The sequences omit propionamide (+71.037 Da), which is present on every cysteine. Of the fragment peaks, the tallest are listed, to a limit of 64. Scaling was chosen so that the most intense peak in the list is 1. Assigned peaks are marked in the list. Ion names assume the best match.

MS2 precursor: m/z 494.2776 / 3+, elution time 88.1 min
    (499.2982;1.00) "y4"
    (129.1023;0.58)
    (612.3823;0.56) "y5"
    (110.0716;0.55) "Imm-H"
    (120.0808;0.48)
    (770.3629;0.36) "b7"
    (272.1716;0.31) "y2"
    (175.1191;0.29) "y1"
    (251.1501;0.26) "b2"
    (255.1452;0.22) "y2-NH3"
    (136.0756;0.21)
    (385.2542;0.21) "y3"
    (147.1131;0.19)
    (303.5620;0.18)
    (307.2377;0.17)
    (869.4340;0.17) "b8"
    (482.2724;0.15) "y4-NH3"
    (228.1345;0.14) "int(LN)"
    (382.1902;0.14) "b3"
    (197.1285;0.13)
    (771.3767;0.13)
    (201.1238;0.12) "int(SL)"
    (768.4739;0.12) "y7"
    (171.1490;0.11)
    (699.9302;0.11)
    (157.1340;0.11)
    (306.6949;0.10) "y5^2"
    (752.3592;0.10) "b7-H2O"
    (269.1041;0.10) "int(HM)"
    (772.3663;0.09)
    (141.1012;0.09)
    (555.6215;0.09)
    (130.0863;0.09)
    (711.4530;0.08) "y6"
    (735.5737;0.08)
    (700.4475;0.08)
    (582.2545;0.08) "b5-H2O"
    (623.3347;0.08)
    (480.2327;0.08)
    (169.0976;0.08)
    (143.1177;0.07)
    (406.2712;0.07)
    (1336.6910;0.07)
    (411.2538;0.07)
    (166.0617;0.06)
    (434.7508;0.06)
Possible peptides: {"IHMMSLGVLNLPR": "99%"}
Chemical formula: C65H113N19O16S2; Calculated monoisotopic mass: 1479.8054 Da; Precursor error: +3.7 ppm; Matched intensity: 59%; Cleavages seen: 9 of 12; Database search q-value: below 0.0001; Measured neutral mass: 1479.811 Da

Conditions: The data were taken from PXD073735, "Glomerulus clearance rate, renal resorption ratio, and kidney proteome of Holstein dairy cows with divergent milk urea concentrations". The sample originates from Bos taurus. The proteins underwent trypsin digestion. MS/MS acquired on Q Exactive HF.